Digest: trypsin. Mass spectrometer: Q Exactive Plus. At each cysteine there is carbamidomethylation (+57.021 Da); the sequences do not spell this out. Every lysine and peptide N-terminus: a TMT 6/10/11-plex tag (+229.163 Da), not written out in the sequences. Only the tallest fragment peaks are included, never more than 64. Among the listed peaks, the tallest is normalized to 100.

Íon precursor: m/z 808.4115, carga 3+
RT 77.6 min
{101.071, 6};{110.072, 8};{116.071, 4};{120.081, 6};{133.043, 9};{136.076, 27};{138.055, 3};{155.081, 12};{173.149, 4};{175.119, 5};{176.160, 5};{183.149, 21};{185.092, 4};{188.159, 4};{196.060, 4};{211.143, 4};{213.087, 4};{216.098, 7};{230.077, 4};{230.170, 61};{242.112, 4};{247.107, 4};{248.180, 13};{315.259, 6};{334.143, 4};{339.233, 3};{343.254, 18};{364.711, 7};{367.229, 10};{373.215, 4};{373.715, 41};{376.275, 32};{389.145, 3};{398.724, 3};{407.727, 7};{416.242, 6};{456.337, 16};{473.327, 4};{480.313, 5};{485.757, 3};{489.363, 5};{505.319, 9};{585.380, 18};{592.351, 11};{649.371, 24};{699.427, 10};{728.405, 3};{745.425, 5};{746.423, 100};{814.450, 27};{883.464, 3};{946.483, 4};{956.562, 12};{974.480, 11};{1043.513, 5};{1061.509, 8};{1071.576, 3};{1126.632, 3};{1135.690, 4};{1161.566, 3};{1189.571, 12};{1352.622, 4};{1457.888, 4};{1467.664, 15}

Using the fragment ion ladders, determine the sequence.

The precursor is at m/z 808.4115, its charge is 3+, and its neutral mass is 2422.213 Da.

Take water plus a proton (19.018) as the start and read the y series from the C-terminus:
y1 376.275: +357.257 = K(+229.16)
y2 505.319: +129.044 = E
y3 592.351: +87.032 = S
y4 649.371: +57.020 = G
y5 746.423: +97.052 = P
y7 956.562: +210.139 = tentatively L/I + P, order unknown
From the last y ion up to MH+: 1466.66 = a stretch that the mass alone does not identify

Reading from the N-terminal end, the b series starts at a proton (1.007):
b1 343.254: +342.247 = L/I with the terminal +229.16
b2 456.337: +113.083 = L/I
b3 585.380: +129.043 = E
b4 699.427: +114.047 = N
b5 814.450: +115.023 = D
b6 974.480: +160.030 = C(+57.02)
b7 1061.509: +87.029 = S
b8 1189.571: +128.062 = Q
b9 1352.622: +163.051 = Y
b10 1467.664: +115.042 = D

Partial sequence: LLENDCSQYD(210.139 Da)PGSEK. L = Leu or Ile.

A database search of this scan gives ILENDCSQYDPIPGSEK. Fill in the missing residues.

210.139 = PI (calculated 210.137)
Total: 2422.209 Da calculated, 2422.213 Da from the precursor.

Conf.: 99%
Identified fragments: 101.07 [Imm-Q], 133.04 [Imm-C(cam)], 136.08 [Imm-Y], 155.08 [PG internal], 183.15 [PI-CO internal], 185.09 [DP-CO internal], 211.14 [PI internal], 213.09 [DP internal], 216.10 [SQ internal], 230.08 [ND internal], 230.17 [intact tag], 242.11 [PGS internal], 315.26 [a1], 343.25 [b1], 364.71 [y5-H2O^2+], 373.72 [y5^2+], 376.28 [y1], 456.34 [b2], 505.32 [y2], 585.38 [b3], 592.35 [y3], 649.37 [y4], 699.43 [b4], 746.42 [y5], 814.45 [b5], 946.48 [a6], 956.56 [y7], 974.48 [b6], 1061.51 [b7], 1189.57 [b8], 1352.62 [b9], 1467.66 [b10]